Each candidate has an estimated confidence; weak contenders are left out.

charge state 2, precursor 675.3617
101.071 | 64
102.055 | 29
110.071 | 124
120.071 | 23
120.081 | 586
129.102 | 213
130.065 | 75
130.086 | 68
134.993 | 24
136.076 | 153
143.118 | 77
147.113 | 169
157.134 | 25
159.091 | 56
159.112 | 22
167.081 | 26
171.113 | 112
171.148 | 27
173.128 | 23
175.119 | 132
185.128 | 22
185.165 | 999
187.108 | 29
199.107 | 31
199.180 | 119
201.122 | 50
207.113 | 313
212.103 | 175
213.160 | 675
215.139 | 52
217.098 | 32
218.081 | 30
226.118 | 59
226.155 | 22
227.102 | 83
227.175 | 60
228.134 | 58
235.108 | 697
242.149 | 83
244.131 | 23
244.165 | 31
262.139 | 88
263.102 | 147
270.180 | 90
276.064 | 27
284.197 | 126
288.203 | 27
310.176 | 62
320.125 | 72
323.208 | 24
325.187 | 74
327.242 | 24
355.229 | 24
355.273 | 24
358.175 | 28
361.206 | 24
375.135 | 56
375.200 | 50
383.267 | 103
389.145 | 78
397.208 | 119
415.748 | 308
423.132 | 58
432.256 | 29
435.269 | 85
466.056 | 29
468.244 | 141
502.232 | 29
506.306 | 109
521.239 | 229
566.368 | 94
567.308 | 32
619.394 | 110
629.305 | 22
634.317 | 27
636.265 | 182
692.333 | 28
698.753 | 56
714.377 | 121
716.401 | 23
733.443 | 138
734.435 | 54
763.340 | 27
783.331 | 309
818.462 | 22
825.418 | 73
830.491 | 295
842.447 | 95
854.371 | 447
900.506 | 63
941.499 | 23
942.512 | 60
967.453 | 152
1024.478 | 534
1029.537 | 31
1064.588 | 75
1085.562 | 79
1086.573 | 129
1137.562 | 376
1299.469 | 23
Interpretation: VIIGLAFDC[Carbamidomethyl]VDK (prob. 99%)
Error: +2.1 ppm | Explained intensity: 58% | Cleavages seen: 10 of 11 | Species: Homo sapiens
Ions assigned: y1 (147.11), y2 (262.14), y3 (361.21), y4 (521.24), y5 (636.27), y6 (783.33), y7 (854.37), y8 (967.45), y9 (1024.48), y10 (1137.56), b2 (213.16), b4 (383.27), y1-H2O (129.10), y1-NH3 (130.09), y2-H2O (244.13), a2 (185.17), a4 (355.27), IG-CO internal (143.12), LA-CO internal (157.13), IG internal (171.11), LA internal (185.13), II-CO internal (199.18), II internal (227.18), FD-CO internal (235.11), GLA internal (242.15), FD internal (263.10), DC[Carbamidomethyl] internal (276.06), IIG internal (284.20), DC[Carbamidomethyl]V internal (375.14), FDC[Carbamidomethyl] internal (423.13), immonium F (120.08)

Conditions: The biological material was derived from Homo sapiens. Recorded for this sample: material: aortic valve leaflet; extract: 4 M guanidine hydrochloride extract (core matrisome), deglycosylated. Protease for the digest: trypsin. Note that the data were acquired on Q Exactive HF with HCD fragmentation.